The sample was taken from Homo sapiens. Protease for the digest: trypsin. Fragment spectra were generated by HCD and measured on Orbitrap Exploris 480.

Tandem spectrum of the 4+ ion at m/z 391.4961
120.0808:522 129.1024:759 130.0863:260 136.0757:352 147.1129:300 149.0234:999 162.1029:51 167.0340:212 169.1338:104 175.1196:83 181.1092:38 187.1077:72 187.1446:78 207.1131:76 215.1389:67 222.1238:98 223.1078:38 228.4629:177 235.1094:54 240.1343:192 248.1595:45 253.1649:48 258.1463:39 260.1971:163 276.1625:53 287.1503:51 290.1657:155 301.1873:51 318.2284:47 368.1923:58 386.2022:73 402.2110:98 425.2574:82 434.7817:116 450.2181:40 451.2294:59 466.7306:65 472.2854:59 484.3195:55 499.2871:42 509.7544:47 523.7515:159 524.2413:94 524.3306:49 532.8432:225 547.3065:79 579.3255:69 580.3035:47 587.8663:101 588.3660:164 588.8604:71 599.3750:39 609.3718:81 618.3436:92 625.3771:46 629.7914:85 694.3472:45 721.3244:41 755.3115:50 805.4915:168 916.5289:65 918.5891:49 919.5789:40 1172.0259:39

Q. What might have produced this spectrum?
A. IEKQPVLRPLELK
Conf.: 99%

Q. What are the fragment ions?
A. 129.1024 y1-18, 147.1129 y1, 130.0863 y1-17, 532.8432 y9^2+, 588.3660 y10-17^2+, 260.1971 y2, 434.7817 y7^2+, 587.8663 b10^2+, 386.2022 int. EKQ, 215.1389 a2, 368.1923 int. EKQ-18, 484.3195 y8^2+, 524.3306 y9-17^2+, 499.2871 b4, 599.3750 y5

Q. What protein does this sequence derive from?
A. Uncharacterized protein C2orf42 (C2orf42, Q9NWW7), residues 488 to 500.

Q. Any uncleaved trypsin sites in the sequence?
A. Number missed: 1, directly after K3.